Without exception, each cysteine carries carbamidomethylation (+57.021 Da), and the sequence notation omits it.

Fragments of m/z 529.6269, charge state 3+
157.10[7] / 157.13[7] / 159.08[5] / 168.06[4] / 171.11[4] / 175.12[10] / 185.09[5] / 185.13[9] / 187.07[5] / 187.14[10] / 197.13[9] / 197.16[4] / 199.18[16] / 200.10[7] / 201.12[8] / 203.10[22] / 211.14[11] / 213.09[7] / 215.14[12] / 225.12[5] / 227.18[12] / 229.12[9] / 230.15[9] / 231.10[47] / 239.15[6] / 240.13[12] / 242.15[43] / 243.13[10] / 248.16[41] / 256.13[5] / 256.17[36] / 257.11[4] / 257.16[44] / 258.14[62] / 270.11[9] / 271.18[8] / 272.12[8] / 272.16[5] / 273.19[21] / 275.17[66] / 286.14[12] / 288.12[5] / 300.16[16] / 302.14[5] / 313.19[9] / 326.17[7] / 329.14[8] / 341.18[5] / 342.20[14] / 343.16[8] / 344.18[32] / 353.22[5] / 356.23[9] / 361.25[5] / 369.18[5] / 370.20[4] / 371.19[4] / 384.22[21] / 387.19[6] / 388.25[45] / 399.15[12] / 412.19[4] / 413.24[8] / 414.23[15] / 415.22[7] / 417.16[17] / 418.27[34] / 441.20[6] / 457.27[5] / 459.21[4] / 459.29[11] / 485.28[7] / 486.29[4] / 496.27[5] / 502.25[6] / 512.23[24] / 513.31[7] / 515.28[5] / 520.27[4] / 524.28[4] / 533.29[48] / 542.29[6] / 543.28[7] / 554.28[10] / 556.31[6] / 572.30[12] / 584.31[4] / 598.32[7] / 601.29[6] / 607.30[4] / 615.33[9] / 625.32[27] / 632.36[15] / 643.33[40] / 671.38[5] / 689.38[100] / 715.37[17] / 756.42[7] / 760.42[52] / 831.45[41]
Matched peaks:
* 689.38 = y7
* 258.14 = y5-H2O++
* 760.42 = y8
* 533.29 = y5
* 231.10 = b2
* 248.16 = y2
* 831.45 = y9
* 643.33 = b6
* 256.17 = int(AIA)
* 418.27 = y4
* 344.18 = b3
* 625.32 = b6-H2O
* 203.10 = a2
* 300.16 = int(IDA)
* 199.18 = int(LI-CO)
* 632.36 = y6
* 342.20 = int(LID)
* 286.14 = int(DGL)
* 227.18 = int(LI)
* 572.30 = b5
* 215.14 = int(LT)
* 243.13 = int(EL)
* 187.14 = int(LT-CO)
* 554.28 = b5-H2O
* 313.19 = int(IAAG)
* 230.15 = y2-H2O
* 185.13 = int(AI)
* 615.33 = y6-NH3
* 197.13 = int(LT-H2O)
* 229.12 = int(ID)
* 343.16 = int(AGVD)
* 413.24 = int(LIDA)
* 201.12 = y4-NH3++
* 272.12 = int(GVD)
* 329.14 = int(GVDG)
* 157.13 = int(AI-CO)
* 157.10 = int(GV)
* 326.17 = b3-H2O
* 200.10 = int(AAG)
* 213.09 = b2-H2O
* 756.42 = b7
* 387.19 = int(DGLT)
* 361.25 = y3
* 457.27 = b4
* 225.12 = int(EL-H2O)
* 671.38 = y7-H2O
* 515.28 = y5-H2O
* 272.16 = int(GLT)
* 159.08 = int(DA-CO)
* 187.07 = int(DA)
* 171.11 = int(GL)
* 371.19 = int(DAIA)
Possible sequences:
- TELIDAIAAGVDGLTK - confident
Calculated monoisotopic mass: 1585.8563 Da | Mass error: +1.6 ppm | Matched intensity: 62% | Bond coverage: 13 of 15 | Species: Cupriavidus metallidurans

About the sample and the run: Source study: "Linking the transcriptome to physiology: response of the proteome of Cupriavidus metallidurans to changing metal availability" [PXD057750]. The biological source of the sample is Cupriavidus metallidurans CH34. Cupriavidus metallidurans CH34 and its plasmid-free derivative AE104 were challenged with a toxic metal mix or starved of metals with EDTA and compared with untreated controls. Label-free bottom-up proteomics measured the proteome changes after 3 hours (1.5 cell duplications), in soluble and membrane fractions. Conditions of this sample: medium: Tris-buffered mineral salt medium with sodium gluconate. Enzyme used for proteolysis: trypsin. Instrument used: Orbitrap Exploris 480. Fragmentation used: HCD.